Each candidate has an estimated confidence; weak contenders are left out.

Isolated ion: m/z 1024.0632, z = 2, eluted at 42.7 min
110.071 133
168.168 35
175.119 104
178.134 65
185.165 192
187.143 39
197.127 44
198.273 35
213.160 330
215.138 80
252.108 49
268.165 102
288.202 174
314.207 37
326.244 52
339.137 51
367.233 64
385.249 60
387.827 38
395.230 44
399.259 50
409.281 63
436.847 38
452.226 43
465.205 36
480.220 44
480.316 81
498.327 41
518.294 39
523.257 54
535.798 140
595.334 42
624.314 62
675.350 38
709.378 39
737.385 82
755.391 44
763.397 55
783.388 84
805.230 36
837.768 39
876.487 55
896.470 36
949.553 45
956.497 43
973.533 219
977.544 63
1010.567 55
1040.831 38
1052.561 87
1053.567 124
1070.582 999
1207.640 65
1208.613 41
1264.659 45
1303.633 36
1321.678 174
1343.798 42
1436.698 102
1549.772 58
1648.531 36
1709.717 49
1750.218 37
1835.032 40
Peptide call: LVLTALDGGHPPLSGTTELR
Est. probability: 99%
Molecular formula: C90H151N25O29
Error: +0.4 ppm
Measured neutral mass: 2046.112 Da
Residues the ladder does not order: L1-V2, T4-A5, S14-T16, T17-E18
Fragment ions: 1070.58 y10, 213.16 b2, 973.53 y9, 185.17 a2, 1321.68 y13, 288.20 y2, 535.80 y10^2, 110.07 imm(H), 1053.57 y10-NH3, 175.12 y1, 1436.70 y14, 1052.56 y10-H2O, 480.32 b5-H2O, 215.14 int(LT), 1207.64 y11, 977.54 b10, 409.28 b4-H2O, 624.31 y12-NH3^2, 1549.77 y15, 763.40 y7, 876.49 y8, 326.24 b3, 399.26 int(LTAL), 252.11 int(GGH), 949.55 a10, 1264.66 y12, 197.13 int(LT-H2O), 395.23 int(PPLS), 956.50 y9-NH3, 498.33 b5, 518.29 y4, 187.14 int(LT-CO), 314.21 int(VLT)

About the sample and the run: Experimental condition: run type: standard. The data were collected using HCD fragmentation. No biological sample was used; the peptides were synthesised.